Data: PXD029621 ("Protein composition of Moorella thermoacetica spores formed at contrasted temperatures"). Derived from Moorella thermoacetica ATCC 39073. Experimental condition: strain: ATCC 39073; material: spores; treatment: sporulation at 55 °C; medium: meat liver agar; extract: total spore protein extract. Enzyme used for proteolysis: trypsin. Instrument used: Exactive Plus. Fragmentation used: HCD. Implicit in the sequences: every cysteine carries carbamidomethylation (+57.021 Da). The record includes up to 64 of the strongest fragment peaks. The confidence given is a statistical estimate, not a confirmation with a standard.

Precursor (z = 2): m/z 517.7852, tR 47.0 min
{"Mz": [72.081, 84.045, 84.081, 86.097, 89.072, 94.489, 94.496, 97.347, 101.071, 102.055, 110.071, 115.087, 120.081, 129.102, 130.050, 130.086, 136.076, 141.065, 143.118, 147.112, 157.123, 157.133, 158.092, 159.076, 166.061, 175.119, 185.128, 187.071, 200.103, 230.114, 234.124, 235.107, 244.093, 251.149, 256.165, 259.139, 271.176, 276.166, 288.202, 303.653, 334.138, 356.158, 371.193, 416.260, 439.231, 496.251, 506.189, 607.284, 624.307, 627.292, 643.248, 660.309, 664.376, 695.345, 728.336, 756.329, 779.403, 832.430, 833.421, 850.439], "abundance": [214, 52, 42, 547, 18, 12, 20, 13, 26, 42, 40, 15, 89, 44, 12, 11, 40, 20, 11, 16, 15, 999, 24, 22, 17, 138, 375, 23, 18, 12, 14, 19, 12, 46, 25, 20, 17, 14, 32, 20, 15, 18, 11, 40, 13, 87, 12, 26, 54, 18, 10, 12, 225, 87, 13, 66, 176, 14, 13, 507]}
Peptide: AIADFTQIR
Conf.: 0.99
Modified residues: none
Precursor error: +0.2 ppm
Precursor neutral mass: 1033.556 Da
Peak labels: Imm-Q-NH3 = 84.045; Imm-L/I = 86.097; Imm-Q = 101.071; Imm-F = 120.081; a2 = 157.133; y1-NH3 = 158.092; AD-CO internal = 159.076; y1 = 175.119; b2 = 185.128; AD internal = 187.071; TQ internal = 230.114; b3 = 256.165; y2-NH3 = 271.176; y2 = 288.202; ADF internal = 334.138; b4 = 371.193; y3 = 416.260; y5 = 664.376; y6 = 779.403; y7-H2O = 832.430; y7-NH3 = 833.421; y7 = 850.439